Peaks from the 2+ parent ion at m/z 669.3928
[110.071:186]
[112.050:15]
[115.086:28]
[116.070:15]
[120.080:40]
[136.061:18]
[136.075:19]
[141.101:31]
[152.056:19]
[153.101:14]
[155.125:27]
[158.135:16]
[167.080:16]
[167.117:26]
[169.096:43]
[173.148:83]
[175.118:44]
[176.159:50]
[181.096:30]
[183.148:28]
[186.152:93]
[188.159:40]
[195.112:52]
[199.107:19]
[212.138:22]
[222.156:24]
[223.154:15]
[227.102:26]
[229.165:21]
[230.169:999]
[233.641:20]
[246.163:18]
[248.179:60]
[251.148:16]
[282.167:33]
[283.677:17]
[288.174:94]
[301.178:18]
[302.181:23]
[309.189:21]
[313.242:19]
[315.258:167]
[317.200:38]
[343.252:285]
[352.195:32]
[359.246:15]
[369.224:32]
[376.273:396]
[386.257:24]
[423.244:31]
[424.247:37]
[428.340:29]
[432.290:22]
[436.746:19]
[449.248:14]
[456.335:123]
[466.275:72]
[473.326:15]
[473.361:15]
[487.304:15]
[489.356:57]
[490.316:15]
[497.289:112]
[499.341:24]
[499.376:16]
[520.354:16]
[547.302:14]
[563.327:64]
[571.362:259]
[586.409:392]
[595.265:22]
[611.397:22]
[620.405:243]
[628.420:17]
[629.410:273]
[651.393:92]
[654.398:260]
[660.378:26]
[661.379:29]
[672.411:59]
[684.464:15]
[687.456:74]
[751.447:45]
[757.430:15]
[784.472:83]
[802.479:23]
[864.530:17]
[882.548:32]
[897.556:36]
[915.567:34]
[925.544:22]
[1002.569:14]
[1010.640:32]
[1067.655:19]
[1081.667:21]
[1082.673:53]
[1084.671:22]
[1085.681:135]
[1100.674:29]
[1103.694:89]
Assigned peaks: y1 376.273, y2 489.356, y3 586.409, b1 343.252, b2 456.335, b3 571.362, y1-NH3 359.246, y5-H3PO4 784.472, y6-H3PO4 897.556, b4-H3PO4 654.398, b5-H3PO4 751.447, b6-H3PO4 864.530, a1 315.258, a2 428.340, precursor-H3PO4 2+ 620.405, cleaved tag 230.169
Sequences that fit:
#1 [TMT6plex]-LLDT[Phospho]PIK[TMT6plex] (99%)
Precursor error: -4.7 ppm; Cleavages seen: 6 of 6; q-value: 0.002; Taxon: Homo sapiens; Precursor neutral mass: 1336.771 Da; Residues whose order the peaks leave open: none

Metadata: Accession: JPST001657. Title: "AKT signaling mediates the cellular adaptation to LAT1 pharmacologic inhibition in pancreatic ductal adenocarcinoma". Sample species: Homo sapiens. Cleavage enzyme: trypsin. The experiment used Q Exactive as its mass spectrometer.